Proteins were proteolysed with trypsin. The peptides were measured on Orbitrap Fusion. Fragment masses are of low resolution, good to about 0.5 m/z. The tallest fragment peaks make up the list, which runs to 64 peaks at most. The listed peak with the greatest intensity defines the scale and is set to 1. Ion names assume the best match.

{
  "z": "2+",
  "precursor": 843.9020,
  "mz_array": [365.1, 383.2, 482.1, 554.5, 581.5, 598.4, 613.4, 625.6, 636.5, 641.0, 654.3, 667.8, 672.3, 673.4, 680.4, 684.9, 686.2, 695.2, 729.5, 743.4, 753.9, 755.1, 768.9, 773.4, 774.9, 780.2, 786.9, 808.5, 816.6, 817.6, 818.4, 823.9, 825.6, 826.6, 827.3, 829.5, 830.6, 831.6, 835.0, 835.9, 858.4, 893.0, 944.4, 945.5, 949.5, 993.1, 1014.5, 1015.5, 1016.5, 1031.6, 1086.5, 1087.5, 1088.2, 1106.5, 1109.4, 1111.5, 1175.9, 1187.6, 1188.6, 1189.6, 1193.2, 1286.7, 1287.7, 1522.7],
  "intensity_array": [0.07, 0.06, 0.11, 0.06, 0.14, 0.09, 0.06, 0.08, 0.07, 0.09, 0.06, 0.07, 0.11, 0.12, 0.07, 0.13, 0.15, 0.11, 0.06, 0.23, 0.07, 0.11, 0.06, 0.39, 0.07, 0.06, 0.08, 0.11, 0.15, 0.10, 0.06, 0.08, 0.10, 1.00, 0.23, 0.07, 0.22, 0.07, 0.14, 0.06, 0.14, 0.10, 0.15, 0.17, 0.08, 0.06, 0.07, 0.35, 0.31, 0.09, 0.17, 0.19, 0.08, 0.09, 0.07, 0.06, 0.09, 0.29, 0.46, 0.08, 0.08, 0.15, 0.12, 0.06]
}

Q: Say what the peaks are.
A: 581.5 y(5)+ | 829.5 y(7)+ | 944.4 y(8)+ | 1015.5 y(9)+ | 1086.5 y(10)+ | 1187.6 y(11)+ | 1286.7 y(12)+ | 672.3 b(7)+ | 743.4 b(8)+ | 858.4 b(9)+ | 1106.5 b(11)+ | 383.2 b(4)-H2O+ | 482.1 b(5)-H2O+ | 654.3 b(7)-H2O+ | 835.0 p-H2O++ | 1287.7 y(12)+ iso1

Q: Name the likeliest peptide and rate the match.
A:
  DPSTVTAADFTSTAFR: high

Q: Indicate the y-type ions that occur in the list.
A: y5, y7, y8, y9, y10, y11 and y12.

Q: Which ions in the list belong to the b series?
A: b7, b8, b9 and b11.

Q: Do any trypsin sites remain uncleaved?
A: Count: 0.

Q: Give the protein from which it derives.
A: Germin-like protein (KP509_15G000200, A0A8T2T4Q7), residues 57 to 72.